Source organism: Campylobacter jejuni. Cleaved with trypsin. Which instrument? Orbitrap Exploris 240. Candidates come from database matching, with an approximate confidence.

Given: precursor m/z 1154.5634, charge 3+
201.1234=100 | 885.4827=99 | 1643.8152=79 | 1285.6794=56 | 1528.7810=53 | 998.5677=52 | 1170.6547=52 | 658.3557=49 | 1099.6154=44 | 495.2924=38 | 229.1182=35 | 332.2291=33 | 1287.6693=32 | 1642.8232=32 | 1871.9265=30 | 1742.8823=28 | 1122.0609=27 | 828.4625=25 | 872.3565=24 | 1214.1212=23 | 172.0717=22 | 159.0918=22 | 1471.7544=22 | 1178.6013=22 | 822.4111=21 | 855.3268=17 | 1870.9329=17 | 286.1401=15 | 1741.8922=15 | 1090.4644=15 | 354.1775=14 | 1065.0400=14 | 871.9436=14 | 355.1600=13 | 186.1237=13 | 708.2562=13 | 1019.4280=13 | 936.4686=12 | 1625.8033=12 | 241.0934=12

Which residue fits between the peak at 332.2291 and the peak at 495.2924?
Observed difference: 163.0633. Matching residue: tyrosine (Y). Residue mass: 163.0633.

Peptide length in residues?
It has 33 residues.

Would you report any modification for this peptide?
None to report.

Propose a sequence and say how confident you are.
DLGNGNGNFFALNGSIEVNGWDATLGGLYYGKK 0.99

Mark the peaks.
{"W immonium": 159.09, "int(GN)": 172.07, "int(GK)": 186.12, "a2": 201.12, "b2": 229.12, "b3": 286.14, "y3": 332.23, "y4": 495.29, "y5": 658.36, "y7": 828.46, "b9-NH3": 872.36, "y8": 885.48, "y9": 998.57, "b10-NH3": 1019.43, "b11-NH3": 1090.46, "y10": 1099.62, "y11": 1170.65, "y12": 1285.68, "y13": 1471.75, "y14": 1528.78, "y15-NH3": 1625.80, "y15": 1642.82, "y16": 1741.89, "y16 13C": 1742.88, "y17": 1870.93, "y17 13C": 1871.93}

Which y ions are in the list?
y3, y4, y5, y7, y8, y9, y10, y11, y12, y13, y14, y15, y16 and y17.

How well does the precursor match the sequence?
The error is -0.1 ppm, given a calculated m/z of 1154.5635.